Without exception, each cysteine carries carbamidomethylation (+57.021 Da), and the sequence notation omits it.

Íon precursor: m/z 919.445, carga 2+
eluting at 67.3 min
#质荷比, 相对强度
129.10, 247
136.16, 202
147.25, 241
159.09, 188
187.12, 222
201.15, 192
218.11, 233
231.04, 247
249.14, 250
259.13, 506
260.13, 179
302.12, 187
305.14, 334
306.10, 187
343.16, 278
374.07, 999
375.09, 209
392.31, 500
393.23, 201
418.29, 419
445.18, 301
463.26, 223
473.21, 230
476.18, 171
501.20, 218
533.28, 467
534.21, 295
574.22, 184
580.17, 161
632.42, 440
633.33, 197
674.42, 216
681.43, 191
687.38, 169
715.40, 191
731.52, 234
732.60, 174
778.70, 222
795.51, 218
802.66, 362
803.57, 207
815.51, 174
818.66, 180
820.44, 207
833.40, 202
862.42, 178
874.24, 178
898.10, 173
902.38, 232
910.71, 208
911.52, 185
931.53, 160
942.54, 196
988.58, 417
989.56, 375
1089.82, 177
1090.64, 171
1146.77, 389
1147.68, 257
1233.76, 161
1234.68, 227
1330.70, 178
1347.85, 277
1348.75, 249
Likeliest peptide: EFDVNSGTGEAVVDLSAK
Posterior probability: 0.99
Molecular formula: C78H124N20O31; Calculated monoisotopic mass: 1836.8741 Da; Matched intensity: 58%; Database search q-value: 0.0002; Precursor neutral mass: 1836.875 Da; Order taken from the database: E1-D3
Annotated peaks: y1-18 = 129.10, y1 = 147.25, y2-17 = 201.15, y2 = 218.11, a2 = 249.14, b2-18 = 259.13, y3 = 305.14, b3-18 = 374.07, b3-18 isotope = 375.09, b3 = 392.31, y4 = 418.29, a4 = 463.26, b4-18 = 473.21, y5 = 533.28, y6 = 632.42, y6 isotope = 633.33, b6-18 or y14^2+ = 674.42, y7 = 731.52, y8 = 802.66, y8 isotope = 803.57, b8-17 = 833.40, p-18^2+ = 910.71, y9 = 931.53, y10 = 988.58, y11 = 1089.82, y12 = 1146.77, y12 isotope = 1147.68, y13 = 1233.76, y14-17 = 1330.70, y14 = 1347.85, y14 isotope = 1348.75

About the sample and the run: The biological material was derived from Methylorubrum extorquens PA1. Recorded for this sample: strain: PA1; material: bacterial cells. Protein cleavage by trypsin. Tandem mass spectra were obtained on Orbitrap Fusion by means of HCD fragmentation. Low-resolution MS/MS; allow 0.5 m/z on fragment masses.